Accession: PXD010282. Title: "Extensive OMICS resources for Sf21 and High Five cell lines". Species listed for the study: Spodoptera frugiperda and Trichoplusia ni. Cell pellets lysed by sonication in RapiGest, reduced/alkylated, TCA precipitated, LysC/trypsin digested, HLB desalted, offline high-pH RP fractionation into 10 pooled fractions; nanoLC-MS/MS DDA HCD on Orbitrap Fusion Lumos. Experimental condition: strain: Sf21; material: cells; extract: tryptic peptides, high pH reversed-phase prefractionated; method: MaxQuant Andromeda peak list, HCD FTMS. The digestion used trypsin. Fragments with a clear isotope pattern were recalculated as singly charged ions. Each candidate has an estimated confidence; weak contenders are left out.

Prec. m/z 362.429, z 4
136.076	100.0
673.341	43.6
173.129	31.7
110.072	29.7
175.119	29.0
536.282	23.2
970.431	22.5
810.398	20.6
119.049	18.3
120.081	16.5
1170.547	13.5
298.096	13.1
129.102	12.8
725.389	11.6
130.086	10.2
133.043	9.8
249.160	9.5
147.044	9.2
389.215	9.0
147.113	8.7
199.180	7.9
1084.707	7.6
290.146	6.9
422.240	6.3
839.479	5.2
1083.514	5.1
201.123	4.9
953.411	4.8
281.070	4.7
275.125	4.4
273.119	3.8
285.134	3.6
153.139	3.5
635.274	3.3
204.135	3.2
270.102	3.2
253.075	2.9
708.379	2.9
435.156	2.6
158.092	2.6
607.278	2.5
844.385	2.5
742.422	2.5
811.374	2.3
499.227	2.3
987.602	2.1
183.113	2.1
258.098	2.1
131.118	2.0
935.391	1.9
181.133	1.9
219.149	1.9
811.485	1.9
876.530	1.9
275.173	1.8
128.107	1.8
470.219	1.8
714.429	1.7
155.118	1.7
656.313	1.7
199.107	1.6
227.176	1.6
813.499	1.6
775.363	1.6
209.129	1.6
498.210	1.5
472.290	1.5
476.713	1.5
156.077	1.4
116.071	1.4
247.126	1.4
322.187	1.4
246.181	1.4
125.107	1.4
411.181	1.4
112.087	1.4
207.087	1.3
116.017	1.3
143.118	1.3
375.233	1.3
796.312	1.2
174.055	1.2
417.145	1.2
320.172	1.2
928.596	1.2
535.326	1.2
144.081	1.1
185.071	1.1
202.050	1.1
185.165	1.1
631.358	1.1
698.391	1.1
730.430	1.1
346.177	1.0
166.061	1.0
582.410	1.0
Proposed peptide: YLSLC(+57.02)HHFVDR
Chance of being right: 99%
Formula: C65H95N19O17S; Intensity explained: 69%; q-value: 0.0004; Source protein: Peroxisomal biogenesis factor 3 (LOC118277924, A0A9R0DGT5); Precursor neutral mass: 1445.687 Da; Order taken from the database: Y1-L2
Annotation:
  110.072 imm(H)
  112.087 imm(R-17)
  120.081 imm(F)
  133.043 imm(C(cam))
  136.076 imm(Y)
  158.092 y1-17
  173.129 int(LS-28)
  175.119 y1
  183.113 int(LS-18)
  201.123 int(LS)
  249.160 a2
  270.102 int(C(+57.02)H-28)
  273.119 y2-17
  275.125 int(HH)
  285.134 int(HF)
  290.146 y2
  298.096 int(C(+57.02)H)
  346.177 b3-18
  389.215 y3
  411.181 int(LC(+57.02)H)
  435.156 int(C(+57.02)HH)
  476.713 y7-18^2
  498.210 int(SLC(+57.02)H)
  499.227 int(HFVD)
  536.282 y4
  656.313 y5-17
  673.341 y5
  810.398 y6
  953.411 y7-17
  970.431 y7
  1083.514 y8
  1170.547 y9